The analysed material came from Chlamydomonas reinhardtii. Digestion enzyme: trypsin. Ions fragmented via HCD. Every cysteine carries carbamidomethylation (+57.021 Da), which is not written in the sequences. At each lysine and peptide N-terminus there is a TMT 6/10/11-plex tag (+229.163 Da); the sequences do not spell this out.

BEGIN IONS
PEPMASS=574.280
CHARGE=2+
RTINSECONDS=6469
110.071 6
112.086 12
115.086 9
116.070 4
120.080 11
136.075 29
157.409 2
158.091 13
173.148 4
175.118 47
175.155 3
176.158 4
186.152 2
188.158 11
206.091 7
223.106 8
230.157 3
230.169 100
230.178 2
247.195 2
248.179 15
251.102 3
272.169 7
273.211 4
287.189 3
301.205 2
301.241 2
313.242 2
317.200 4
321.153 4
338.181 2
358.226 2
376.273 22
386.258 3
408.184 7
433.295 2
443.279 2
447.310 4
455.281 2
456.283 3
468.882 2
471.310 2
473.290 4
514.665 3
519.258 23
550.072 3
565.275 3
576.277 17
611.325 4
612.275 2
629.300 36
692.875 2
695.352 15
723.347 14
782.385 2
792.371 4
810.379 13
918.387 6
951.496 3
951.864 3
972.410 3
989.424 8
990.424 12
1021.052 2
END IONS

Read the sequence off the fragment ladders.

The neutral mass of the precursor (m/z 574.280, 2+) is 1146.545 Da.

In the y series, reading runs from the C-terminus and begins at water plus a proton (19.018):
y1 175.118: +156.100 = R
y2 338.181: +163.063 = Y
y? 629.300: +291.119 = a gap that may be Q + Y (this step gives no order)
Interval from the last y ion to the full peptide (MH+): 518.25 = a gap that may be C(+57.02) + E, after taking off the terminal +229.16 (this step gives no order)

b series, N-terminal end first, starting from the mass of a proton (1.007):
b1 317.200: +316.193 = S with the terminal +229.16
b3 519.258: +202.058 = a gap that may be A + M, or D + S (this step gives no order)
b4 576.277: +57.019 = G
b5 723.347: +147.070 = F
b6 810.379: +87.032 = S
The gap from the last b ion to the whole peptide (MH+, less water) is 319.16, which corresponds to a gap that may be R + Y (this step gives no order)

What the steps support is S[202.058 Da]GFSYR; they leave the rest open.

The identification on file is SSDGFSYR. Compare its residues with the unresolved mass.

202.058: SD, 202.059 by calculation
Whole peptide: calculated 1146.551 Da, measured 1146.545.

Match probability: 0.90
Explained peaks: imm R-NH3 at 112.09 | imm F at 120.08 | imm Y at 136.08 | y_1-NH3 at 158.09 | y_1 at 175.12 | int. SY-CO at 223.11 | cleaved tag at 230.17 | int. SY at 251.10 | b_1 at 317.20 | y_2-NH3 at 321.15 | y_2 at 338.18 | y_3-NH3 at 408.18 | b_3 at 519.26 | precursor-H2O++ at 565.28 | b_4 at 576.28 | y_5-NH3 at 612.28 | y_5 at 629.30 | a_5 at 695.35 | b_5 at 723.35 | a_6 at 782.39 | b_6-H2O at 792.37 | b_6 at 810.38